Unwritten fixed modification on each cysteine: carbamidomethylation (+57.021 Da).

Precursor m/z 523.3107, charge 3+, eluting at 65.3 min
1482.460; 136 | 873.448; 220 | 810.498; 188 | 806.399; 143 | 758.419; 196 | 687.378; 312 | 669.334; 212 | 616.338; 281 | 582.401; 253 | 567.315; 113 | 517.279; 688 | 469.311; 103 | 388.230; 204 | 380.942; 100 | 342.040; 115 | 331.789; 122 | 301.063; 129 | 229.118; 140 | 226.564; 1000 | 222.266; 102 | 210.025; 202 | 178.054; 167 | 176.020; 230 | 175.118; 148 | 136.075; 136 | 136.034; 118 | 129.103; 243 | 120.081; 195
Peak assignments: y1 = 175.118, internal ID = 229.118, y3 = 388.230, b4 = 469.311, y4 = 517.279, b5 = 582.401, y5 = 616.338, y6 = 687.378, y7 = 758.419, b7 = 810.498, y8 = 873.448
Sequence: KVQLLIDAAVENVR (0.99)
Mods: none
Error: +0.6 ppm
Cleavages seen: 9 of 13
Residues whose order the peaks leave open: K1-L4, N12-V13

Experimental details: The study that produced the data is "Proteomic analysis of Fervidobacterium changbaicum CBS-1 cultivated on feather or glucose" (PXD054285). This sample is of Fervidobacterium changbaicum origin. Experimental condition: strain: CBS-1; genome: CP026721. Proteins were cut into peptides with trypsin. The spectra were recorded on Orbitrap Exploris 480.